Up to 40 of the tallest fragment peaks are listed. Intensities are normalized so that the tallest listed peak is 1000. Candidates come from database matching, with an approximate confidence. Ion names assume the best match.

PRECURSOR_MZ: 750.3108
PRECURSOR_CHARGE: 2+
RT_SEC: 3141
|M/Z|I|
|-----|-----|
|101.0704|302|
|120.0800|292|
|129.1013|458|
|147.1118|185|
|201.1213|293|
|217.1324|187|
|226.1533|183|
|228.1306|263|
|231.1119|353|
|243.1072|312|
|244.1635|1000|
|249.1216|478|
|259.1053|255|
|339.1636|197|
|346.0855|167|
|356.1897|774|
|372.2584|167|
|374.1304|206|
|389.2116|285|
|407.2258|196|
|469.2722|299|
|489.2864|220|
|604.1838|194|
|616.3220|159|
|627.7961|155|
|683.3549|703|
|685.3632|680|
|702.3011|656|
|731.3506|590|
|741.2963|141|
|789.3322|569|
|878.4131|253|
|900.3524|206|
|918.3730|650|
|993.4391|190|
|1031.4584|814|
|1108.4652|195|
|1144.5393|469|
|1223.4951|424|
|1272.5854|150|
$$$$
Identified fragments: 244.16 [y2], 731.35 [y6], 249.12 [a2], 129.10 [y1-H2O], 1223.50 [y10], 120.08 [Imm-F], 259.11 [b2-H2O], 878.41 [y7], 374.13 [b3-H2O], 1108.47 [y9], 604.18 [b5-H2O], 993.44 [y8], 147.11 [y1], 226.15 [y2-H2O], 346.09 [int. DDD], 372.26 [y3], 616.32 [y5], 741.30 [precursor-H2O++]
ID: EFDDDFDDEKPK (confidence 0.99)
Modified residues: none
Calculated mass: 1498.6100 Da
Explained intensity: 39%
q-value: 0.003
From protein: Cell division protein SepF (sepF, A0ABX6J765)
Position in protein: 26-37
Organism: Blautia producta
Observed mass: 1498.607 Da
Cleavage: one end was not made by the enzyme

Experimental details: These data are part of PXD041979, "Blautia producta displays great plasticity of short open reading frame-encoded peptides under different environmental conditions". Organism(s): Blautia producta ATCC 27340 = DSM 2950. Experimental condition: strain: DSM 2950; genome: CP039126; material: cells; time: exponential phase; medium: YCFA; extract: low-molecular-weight fraction, basic depletion (ACN/TEAB). The enzyme used for digestion was trypsin. Method used for fragmentation: HCD.